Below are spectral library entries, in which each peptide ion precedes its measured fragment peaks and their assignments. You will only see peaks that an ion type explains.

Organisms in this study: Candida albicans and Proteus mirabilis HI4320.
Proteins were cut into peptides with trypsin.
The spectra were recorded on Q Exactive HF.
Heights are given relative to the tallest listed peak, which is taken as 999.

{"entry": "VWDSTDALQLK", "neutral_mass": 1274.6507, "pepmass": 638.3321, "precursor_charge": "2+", "MZ": [129.102,130.086,147.113,159.091,258.160,260.196,286.103,286.154,288.119,300.154,304.112,313.188,370.244,371.228,375.149,388.256,419.141,501.338,572.375,687.400,788.453,875.476,990.500], "rel": [227,115,346,946,999,346,90,367,184,137,118,110,253,397,184,220,107,235,282,182,103,293,449], "ann": ["y1-H2O","y1-NH3","y1","imm W","a2","y2","int. DST-H2O","b2","int. TDA","int. DAL","int. DST","int. ALQ","y3-H2O","y3-NH3","int. STDA","y3","int. DSTD","y4","y5","y6","y7","y8","y9"]}
Certainty: high